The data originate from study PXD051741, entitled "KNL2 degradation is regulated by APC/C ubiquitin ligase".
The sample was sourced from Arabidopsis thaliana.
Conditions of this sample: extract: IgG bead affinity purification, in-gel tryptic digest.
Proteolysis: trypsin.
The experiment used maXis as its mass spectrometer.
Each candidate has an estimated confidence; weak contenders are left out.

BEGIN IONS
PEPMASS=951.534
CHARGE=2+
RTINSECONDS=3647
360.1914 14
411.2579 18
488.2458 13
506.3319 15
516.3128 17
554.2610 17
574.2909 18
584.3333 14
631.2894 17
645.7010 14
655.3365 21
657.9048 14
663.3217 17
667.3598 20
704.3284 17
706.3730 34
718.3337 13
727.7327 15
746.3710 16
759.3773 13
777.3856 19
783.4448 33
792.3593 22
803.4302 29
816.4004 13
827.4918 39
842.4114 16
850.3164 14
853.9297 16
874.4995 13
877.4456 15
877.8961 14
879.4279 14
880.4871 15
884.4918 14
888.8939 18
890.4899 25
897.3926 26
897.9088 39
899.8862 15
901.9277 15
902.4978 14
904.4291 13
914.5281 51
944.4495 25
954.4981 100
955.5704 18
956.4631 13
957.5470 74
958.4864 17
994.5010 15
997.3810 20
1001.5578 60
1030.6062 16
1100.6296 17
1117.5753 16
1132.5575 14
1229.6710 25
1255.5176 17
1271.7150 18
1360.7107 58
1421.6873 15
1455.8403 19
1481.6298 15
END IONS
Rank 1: LLTTLMEVSSPTIIVER - fairly high
Monoisotopic mass: 1901.0544 Da | Measured neutral mass: 1901.053 Da | Residues the ladder does not order: L1-L5, P11-I13, I14-R17
Fragment assignments:
ion	m/z
b4-H2O	411.2579
y4	516.3128
y7	827.4918
y8	914.5281
y9	1001.5578
y10	1100.6296
y11	1229.6710
y12	1360.7107